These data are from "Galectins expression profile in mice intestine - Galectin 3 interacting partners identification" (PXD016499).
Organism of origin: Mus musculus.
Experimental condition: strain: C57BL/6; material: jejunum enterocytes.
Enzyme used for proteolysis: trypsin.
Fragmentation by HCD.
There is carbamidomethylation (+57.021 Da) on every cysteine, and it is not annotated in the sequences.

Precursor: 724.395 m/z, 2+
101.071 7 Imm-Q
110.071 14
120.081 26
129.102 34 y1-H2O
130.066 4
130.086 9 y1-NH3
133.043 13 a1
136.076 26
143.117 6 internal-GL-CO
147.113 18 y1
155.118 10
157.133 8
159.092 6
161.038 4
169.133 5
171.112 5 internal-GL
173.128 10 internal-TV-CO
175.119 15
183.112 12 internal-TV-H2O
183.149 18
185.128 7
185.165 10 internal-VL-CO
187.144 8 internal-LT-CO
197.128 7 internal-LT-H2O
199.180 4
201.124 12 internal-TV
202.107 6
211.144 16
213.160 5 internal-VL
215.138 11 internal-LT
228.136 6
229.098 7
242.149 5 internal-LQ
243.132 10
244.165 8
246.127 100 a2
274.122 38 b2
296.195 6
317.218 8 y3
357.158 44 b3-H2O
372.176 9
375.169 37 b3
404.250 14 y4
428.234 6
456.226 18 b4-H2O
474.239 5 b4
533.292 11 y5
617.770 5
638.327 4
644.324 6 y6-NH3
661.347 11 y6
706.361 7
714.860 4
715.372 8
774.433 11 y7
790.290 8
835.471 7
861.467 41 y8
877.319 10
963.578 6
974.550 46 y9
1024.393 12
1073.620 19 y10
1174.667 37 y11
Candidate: CLTVLSLQESGLK
Certainty: 0.99
PTMs: only the fixed ones | Elemental formula: C62H110N16O21S | Calculated mass: 1446.7752 Da | Precursor neutral mass: 1446.775 Da